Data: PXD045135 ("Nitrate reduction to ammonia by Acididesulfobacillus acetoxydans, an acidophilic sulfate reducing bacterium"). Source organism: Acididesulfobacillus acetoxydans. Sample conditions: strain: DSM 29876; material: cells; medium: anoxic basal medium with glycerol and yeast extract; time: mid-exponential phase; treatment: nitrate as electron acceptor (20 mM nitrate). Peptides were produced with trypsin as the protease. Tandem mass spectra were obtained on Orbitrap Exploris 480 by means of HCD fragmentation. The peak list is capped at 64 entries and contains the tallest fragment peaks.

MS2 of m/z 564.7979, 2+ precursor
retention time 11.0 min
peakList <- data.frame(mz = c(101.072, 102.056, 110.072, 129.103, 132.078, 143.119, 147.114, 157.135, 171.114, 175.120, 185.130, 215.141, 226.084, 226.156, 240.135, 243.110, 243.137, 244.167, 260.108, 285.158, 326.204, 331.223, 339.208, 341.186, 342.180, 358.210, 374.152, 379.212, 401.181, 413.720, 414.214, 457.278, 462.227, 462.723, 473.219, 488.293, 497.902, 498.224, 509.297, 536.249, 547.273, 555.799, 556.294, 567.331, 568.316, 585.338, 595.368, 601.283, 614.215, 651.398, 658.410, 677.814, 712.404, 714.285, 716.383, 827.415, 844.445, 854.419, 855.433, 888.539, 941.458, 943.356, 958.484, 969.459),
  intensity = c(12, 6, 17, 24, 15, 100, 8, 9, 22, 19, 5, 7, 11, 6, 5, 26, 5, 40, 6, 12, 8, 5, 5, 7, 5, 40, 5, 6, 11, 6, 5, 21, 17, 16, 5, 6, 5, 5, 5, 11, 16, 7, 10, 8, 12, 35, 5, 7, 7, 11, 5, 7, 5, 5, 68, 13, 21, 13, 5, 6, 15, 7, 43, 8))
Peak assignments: Imm-Q 101.072; y(1)-H2O 129.103; a(2) 143.119; y(1) 147.114; b(2) 171.114; y(2)-H2O 226.156; internal NQ 243.110; y(2) 244.167; internal QM 260.108; b(3) 285.158; y(3)-NH3 341.186; internal QVN 342.180; y(3) 358.210; internal NQM 374.152; y(7)-NH3²⁺ 414.214; y(4) 457.278; internal MQVN 473.219; precursor-H2O²⁺ 555.799; y(5)-NH3 568.316; y(5) 585.338; y(6) 716.383; y(7)-NH3 827.415; y(7) 844.445; y(8)-NH3 941.458; y(8) 958.484
Top candidate: GINQMQVNPK (99%)
Elemental formula: C47H81N15O15S | Mass error: +4.9 ppm | Backbone bonds with an ion: 8 of 9 | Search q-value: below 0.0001